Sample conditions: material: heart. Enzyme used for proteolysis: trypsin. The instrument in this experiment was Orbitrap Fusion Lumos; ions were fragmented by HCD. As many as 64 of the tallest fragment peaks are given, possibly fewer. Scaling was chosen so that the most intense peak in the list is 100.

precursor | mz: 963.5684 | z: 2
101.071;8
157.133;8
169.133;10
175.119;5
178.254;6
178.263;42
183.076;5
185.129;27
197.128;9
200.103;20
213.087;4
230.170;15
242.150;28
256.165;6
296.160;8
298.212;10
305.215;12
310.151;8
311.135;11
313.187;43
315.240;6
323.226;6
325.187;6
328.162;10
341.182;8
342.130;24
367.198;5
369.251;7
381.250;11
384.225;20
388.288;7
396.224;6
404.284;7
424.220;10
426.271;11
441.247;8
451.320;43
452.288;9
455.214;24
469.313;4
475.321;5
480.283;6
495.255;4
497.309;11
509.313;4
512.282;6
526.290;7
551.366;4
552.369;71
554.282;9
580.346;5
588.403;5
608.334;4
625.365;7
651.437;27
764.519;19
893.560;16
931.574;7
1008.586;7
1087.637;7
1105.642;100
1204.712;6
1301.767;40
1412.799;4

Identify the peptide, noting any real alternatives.
  LALQAQPVPDELVTK[TMTpro] - very strong

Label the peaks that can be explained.
101.071 = imm(Q), 157.133 = a2, 169.133 = int(PV-CO), 185.129 = b2, 197.128 = int(PV), 200.103 = int(QA), 213.087 = int(PD), 242.150 = int(LQ), 298.212 = b3, 305.215 = whole tag, 313.187 = int(ALQ), 325.187 = int(QPV), 328.162 = int(QAQ), 342.130 = int(PDE), 384.225 = int(ALQA), 396.224 = int(AQPV), 426.271 = b4, 441.247 = int(LQAQ), 451.320 = y1, 455.214 = int(PDEL), 469.313 = a5, 480.283 = b5-NH3, 497.309 = b5, 552.369 = y2, 554.282 = int(PDELV), 625.365 = b6, 651.437 = y3, 764.519 = y4, 893.560 = y5, 1008.586 = y6, 1087.637 = y7-H2O, 1105.642 = y7, 1204.712 = y8, 1301.767 = y9, 1412.799 = y10-NH3